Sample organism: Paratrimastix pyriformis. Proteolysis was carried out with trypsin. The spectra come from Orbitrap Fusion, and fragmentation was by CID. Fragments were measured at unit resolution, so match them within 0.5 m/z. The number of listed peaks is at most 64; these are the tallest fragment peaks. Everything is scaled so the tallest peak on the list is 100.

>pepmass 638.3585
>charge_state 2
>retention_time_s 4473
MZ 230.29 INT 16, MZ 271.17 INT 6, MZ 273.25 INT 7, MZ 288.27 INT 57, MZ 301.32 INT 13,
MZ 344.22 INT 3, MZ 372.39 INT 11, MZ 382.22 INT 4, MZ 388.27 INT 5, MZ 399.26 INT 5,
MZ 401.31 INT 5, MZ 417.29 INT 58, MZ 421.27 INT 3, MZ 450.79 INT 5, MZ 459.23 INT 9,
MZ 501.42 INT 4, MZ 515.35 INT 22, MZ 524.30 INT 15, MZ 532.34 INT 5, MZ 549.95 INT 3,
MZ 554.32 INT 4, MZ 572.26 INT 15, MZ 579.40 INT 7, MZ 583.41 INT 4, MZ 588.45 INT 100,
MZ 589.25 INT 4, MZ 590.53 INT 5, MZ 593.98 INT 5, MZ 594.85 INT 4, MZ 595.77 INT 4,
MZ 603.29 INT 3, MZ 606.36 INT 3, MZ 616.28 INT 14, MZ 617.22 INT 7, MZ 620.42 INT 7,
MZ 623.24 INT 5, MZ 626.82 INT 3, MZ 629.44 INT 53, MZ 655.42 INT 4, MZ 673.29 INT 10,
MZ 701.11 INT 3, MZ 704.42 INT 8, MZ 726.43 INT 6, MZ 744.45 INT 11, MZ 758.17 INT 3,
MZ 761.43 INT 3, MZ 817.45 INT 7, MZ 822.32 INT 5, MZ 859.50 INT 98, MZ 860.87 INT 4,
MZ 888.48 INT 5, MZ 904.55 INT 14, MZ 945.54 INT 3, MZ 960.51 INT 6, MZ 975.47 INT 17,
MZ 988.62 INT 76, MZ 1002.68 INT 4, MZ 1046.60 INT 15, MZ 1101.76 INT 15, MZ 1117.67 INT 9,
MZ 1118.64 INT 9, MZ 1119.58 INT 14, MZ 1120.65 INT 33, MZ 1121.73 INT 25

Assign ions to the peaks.
271.17 y_2-NH3, 273.25 a_1, 288.27 y_2, 301.32 b_1, 372.39 b_2, 399.26 y_3-H2O, 417.29 y_3, 459.23 b_3, 515.35 y_4-NH3, 532.34 y_4, 554.32 b_4-H2O, 572.26 b_4, 603.29 y_5, 629.44 p-H2O(2+), 655.42 b_5-H2O, 673.29 b_5, 704.42 y_6, 726.43 b_6-H2O, 744.45 b_6, 817.45 y_7, 859.50 b_7, 904.55 y_8, 975.47 y_9, 988.62 b_8, 1101.76 b_9

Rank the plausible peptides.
{"[TMT6plex]-AASLTADELR": 0.99}

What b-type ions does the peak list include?
b1, b2, b3, b4, b5, b6, b7, b8 and b9.

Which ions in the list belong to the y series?
y2, y3, y4, y5, y6, y7, y8 and y9.